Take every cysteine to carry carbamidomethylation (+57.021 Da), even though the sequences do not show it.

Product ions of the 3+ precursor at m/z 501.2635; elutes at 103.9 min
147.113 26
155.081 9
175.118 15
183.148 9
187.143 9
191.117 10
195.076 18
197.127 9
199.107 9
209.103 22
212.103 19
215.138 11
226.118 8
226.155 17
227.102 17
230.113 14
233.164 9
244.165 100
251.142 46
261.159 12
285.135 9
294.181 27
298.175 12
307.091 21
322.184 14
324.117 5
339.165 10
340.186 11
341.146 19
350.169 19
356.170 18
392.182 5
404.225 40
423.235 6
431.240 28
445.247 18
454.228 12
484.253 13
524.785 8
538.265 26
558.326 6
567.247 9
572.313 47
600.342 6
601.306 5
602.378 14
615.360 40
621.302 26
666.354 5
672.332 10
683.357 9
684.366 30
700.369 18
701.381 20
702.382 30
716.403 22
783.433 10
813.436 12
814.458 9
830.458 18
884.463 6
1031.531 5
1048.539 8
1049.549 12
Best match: NPEIFANTLAHFK, probability 0.99
Chemical formula: C70H104N18O19 | Mass error: -2.6 ppm | Share of listed intensity explained: 34% | From protein: Uncharacterized protein (B9G79_00790, A0A1Z3N447) | Residues: 122-134 | Observed mass: 1500.769 Da
Ion assignments:
- 147.113: y1+
- 195.076: b2-NH3+
- 212.103: b2+
- 294.181: y2+
- 324.117: b3-NH3+
- 340.186: int PEI
- 341.146: b3+
- 356.170: int AHF
- 423.235: int TLAH
- 431.240: y3+
- 454.228: b4+
- 524.785: y9++
- 572.313: y10-H2O++
- 601.306: b5+
- 615.360: y5+
- 672.332: b6+
- 716.403: y6+
- 813.436: y7-NH3+
- 830.458: y7+
- 884.463: y8-NH3+
- 1031.531: y9-NH3+
- 1048.539: y9+

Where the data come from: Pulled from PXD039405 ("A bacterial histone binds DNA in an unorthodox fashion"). Sample details: organism: Bdellovibrio bacteriovorus; material: cells; extract: whole cell extract; method: Q Exactive, HCD, 120 min gradient. Proteolysis: trypsin. The fragmentation method was HCD.